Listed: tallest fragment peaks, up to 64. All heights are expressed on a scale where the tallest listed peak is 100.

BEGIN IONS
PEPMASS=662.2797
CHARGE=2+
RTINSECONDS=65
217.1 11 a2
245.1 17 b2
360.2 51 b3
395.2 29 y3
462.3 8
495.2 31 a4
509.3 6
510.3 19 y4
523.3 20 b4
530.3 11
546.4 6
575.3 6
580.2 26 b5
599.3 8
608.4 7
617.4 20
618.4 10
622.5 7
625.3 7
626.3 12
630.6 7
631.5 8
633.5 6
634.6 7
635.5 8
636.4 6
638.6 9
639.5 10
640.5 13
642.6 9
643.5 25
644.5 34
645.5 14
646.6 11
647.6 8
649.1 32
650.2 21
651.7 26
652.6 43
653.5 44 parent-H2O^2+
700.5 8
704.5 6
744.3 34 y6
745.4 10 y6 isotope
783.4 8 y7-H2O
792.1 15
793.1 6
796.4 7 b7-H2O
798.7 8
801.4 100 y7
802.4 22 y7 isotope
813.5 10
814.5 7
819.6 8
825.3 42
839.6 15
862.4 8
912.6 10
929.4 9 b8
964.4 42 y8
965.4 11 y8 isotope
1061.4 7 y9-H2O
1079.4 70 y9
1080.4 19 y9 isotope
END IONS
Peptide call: (+26.02)-FADYGSFDYGR 85%
Modified residues: an acetaldehyde adduct on the N-terminus
Theoretical neutral mass: 1322.5568 Da
Matched intensity: 52%
Bonds covered: 6 of 10
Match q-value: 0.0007
Residues whose order the peaks leave open: F1-A2, S6-F7, Y9-R11

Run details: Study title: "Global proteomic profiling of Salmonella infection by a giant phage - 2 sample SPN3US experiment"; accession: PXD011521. Digestion enzyme: trypsin. The spectra were recorded on LTQ Orbitrap Velos. Fragment tolerance: 0.5 m/z.